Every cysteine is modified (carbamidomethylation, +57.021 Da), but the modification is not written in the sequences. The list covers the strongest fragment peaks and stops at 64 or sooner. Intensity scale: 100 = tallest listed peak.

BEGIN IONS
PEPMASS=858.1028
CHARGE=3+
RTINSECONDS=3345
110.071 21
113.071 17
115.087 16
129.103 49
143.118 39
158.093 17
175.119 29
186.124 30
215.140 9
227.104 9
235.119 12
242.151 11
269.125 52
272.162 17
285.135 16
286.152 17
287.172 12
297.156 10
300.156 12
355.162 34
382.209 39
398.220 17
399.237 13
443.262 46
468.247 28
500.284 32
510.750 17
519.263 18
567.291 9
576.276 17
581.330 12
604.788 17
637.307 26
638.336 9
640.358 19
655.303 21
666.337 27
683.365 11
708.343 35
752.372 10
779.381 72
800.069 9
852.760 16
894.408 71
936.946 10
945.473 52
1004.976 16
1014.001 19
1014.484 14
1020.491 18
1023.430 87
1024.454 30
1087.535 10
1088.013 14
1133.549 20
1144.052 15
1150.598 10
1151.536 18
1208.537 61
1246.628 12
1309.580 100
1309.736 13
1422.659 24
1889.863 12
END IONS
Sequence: R[+0.9840]QLFHPEQLITGKEDAANNYAR
Match confidence: 80%
Competing matches: RQ[+0.9840]LFHPEQLITGKEDAANNYAR 15%
These differ only in where the modification sits.
Assigned peaks, assuming the first: 779.381 y7; 894.408 y8; 945.473 y17(2+); 269.125 b2-17; 382.209 b3-17; 708.343 y6; 355.162 internal PEQ; 186.124 internal GK; 175.119 y1; 468.247 internal PEQL; 666.337 b5-17; 637.307 y5; 110.071 H immonium; 1014.001 y18(2+); 519.263 b8(2+); 1151.536 y10; 1020.491 b8-17; 158.093 y1-17; 604.788 y11(2+); 286.152 b2; 272.162 internal ITG; 510.750 b8-17(2+); 398.220 internal LFH; 576.276 y10(2+); 285.135 internal FH; 399.237 b3; 235.119 internal HP; 287.172 internal TGK; 581.330 internal PEQLI; 683.365 b5; 242.151 internal QL; 1150.598 b9; 1087.535 y19(2+); 567.291 b9-17(2+); 215.140 internal IT; 227.104 internal PE

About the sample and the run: The sample was prepared from Homo sapiens. Recorded for this sample: clinical group: histologically normal; time: adult; material: retina; extract: SDS-PAGE gel protein fractionation; method: gel fractionation, LTQ Orbitrap Elite; fraction: 15. Fragmentation method: HCD.